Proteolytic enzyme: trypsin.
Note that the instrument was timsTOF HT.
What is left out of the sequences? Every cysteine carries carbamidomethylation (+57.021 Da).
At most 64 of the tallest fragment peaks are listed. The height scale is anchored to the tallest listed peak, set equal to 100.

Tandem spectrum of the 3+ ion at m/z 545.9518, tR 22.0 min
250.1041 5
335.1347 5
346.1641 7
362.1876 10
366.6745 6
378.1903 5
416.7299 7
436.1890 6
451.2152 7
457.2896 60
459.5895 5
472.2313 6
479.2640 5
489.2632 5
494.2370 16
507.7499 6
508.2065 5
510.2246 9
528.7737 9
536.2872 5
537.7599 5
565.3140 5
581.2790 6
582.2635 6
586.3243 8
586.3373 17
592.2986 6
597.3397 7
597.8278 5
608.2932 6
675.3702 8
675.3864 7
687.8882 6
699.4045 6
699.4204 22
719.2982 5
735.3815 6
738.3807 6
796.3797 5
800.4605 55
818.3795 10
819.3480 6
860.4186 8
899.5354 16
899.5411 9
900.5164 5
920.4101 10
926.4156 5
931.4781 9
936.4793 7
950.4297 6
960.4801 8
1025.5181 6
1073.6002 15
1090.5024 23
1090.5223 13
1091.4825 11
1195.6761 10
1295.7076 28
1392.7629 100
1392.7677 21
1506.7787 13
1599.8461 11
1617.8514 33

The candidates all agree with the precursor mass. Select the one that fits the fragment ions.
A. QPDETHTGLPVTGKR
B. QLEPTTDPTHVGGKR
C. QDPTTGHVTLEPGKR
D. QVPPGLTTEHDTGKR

The answer is C. Number of matched b and y ions: 1 for A, 0 for B, 8 for C and 2 for D.

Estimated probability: 99%
Annotated peaks:
- 457.2896: y4
- 494.2370: PTTGH internal
- 581.2790: b11-H2O 2+
- 586.3243: y5
- 597.8278: y11 2+
- 687.8882: y13-H2O 2+
- 699.4204: y6
- 719.2982: b7-H2O
- 800.4605: y7
- 818.3795: b8-H2O
- 819.3480: b8-NH3
- 899.5354: y8
- 920.4101: b9-NH3
- 1295.7076: y12
- 1392.7629: y13